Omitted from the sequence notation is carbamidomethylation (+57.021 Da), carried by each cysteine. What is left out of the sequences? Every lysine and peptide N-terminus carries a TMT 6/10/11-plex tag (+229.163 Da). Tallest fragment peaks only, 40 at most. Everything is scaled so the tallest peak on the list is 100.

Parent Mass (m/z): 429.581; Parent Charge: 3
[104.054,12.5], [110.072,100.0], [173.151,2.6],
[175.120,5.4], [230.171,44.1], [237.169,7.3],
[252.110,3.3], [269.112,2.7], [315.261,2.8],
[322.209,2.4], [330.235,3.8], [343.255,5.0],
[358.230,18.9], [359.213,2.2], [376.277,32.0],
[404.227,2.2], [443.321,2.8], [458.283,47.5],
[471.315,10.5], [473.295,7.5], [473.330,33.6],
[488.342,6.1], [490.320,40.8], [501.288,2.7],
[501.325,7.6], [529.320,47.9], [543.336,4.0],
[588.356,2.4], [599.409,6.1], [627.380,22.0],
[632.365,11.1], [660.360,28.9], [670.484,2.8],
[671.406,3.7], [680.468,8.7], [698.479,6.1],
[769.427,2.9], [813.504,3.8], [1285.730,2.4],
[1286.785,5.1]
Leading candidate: LDAMHNK, high, 99%
Intensity explained: 73% | Bond coverage: 6 of 6 | Protein match: Thiol:disulfide interchange protein (H16_A0161, Q0KFA8) | Location: 107-113 | Organism: Cupriavidus necator | Neutral mass: 1285.721 Da
Fragment annotation:
104.054	imm. M
110.072	imm. H
230.171	intact tag
252.110	internal HN
315.261	a1
343.255	b1
376.277	y1
458.283	b2
473.295	y2-NH3
490.320	y2
501.325	a3
529.320	b3
627.380	y3
632.365	a4
660.360	b4

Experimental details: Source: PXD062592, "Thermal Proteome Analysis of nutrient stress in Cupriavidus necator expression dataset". Origin (species): Cupriavidus necator H16. Cells lysed in urea or heated over a 30–100 °C gradient then lysed; tryptic digestion, TMT-10plex labelling for thermal profiling; nano-LC C18, 300 min gradient; Q Exactive positive mode, top-12 DDA HCD; MaxQuant search. Sample details: strain: H16; material: cells. The proteins underwent trypsin digestion. The mass spectrometer was Q Exactive. Fragments with a clear isotope pattern were recalculated as singly charged ions.